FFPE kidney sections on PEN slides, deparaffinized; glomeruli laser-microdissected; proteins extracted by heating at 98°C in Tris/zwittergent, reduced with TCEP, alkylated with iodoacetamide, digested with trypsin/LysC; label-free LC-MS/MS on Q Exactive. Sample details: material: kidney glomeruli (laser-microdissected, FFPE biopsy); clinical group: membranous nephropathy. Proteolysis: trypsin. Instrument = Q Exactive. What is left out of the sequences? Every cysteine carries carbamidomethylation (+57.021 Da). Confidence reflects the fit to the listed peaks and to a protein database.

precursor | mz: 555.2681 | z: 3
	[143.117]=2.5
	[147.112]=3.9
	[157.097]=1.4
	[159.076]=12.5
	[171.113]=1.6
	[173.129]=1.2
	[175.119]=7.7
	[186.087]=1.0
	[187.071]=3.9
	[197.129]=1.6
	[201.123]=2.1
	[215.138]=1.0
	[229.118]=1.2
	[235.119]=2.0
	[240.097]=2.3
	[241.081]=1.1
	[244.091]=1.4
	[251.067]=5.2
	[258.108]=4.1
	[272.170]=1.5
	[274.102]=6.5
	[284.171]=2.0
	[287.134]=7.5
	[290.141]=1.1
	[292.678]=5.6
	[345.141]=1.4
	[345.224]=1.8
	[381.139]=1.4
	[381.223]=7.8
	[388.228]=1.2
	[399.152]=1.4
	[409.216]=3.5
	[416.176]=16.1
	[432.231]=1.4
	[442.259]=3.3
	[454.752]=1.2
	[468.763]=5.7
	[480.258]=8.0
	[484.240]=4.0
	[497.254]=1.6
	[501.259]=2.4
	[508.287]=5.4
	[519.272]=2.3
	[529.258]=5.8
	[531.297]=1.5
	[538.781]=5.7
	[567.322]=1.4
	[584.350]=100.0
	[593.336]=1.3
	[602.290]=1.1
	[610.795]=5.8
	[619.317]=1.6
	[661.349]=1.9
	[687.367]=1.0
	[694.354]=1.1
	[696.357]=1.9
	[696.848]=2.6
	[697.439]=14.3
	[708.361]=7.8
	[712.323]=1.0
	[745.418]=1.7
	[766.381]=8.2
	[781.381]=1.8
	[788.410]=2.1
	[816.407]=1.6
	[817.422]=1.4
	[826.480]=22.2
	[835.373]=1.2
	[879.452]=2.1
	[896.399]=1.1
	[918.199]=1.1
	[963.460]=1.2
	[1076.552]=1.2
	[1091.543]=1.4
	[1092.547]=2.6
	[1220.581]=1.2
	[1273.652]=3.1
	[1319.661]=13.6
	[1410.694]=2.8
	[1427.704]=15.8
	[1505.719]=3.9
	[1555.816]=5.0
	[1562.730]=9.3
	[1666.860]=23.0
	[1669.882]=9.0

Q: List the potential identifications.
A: TGDAVEFQCKFPHK
Est. probability: 99%
Competing matches: n/a

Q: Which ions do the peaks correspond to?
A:
1319.661: y10
159.076: b2
1562.730: y13
381.223: y3
274.102: b3
610.795: y9^2+
1505.719: y12
147.112: y1
284.171: y2
816.407: y6
345.141: b4
1091.543: y8
1220.581: y9
602.290: y9-17^2+